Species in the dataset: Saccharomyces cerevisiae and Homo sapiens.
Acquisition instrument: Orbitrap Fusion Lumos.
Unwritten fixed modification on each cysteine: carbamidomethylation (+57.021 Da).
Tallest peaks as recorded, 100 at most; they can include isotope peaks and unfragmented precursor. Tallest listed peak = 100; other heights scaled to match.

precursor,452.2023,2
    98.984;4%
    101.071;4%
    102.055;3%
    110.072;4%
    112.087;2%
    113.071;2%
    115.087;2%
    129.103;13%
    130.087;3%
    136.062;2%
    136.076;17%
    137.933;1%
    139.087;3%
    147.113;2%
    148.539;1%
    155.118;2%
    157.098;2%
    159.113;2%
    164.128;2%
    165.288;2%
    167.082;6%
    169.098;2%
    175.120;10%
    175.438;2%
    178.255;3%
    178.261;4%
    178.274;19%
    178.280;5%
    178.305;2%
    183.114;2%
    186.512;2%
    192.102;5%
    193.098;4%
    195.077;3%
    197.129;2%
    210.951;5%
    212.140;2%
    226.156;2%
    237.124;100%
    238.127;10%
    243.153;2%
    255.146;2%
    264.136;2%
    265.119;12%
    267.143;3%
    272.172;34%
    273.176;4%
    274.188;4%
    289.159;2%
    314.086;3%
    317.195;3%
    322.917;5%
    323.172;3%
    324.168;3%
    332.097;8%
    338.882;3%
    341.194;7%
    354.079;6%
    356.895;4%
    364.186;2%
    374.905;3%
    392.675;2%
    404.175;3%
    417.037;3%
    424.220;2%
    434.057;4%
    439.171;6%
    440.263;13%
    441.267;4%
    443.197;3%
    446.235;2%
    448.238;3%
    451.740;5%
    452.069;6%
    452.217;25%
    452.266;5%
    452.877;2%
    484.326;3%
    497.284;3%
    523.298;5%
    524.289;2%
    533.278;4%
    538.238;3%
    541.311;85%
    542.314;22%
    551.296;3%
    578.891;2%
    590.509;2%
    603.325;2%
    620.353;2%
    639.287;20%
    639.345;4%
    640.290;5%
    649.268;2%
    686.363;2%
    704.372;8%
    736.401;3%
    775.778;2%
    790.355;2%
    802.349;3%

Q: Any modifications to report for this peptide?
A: Yes; phosphorylation on S5.

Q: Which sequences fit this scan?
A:
* TYTVS[Phospho]PR - 99%

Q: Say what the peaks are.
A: 175.120 y1 | 272.172 y2 | 439.171 y3 | 538.238 y4 | 639.287 y5 | 802.349 y6 | 265.119 b2 | 255.146 y2-NH3 | 341.194 y3-H3PO4 | 440.263 y4-H3PO4 | 541.311 y5-H3PO4 | 704.372 y6-H3PO4 | 392.675 y6-H2O^2 | 237.124 a2 | 443.197 precursor-H2O^2 | 364.186 int. YTV | 112.087 imm(R-NH3) | 136.076 imm(Y) | 238.127 a2 13C | 273.176 y2 13C | 441.267 y4-H3PO4 13C | 542.314 y5-H3PO4 13C | 640.290 y5 13C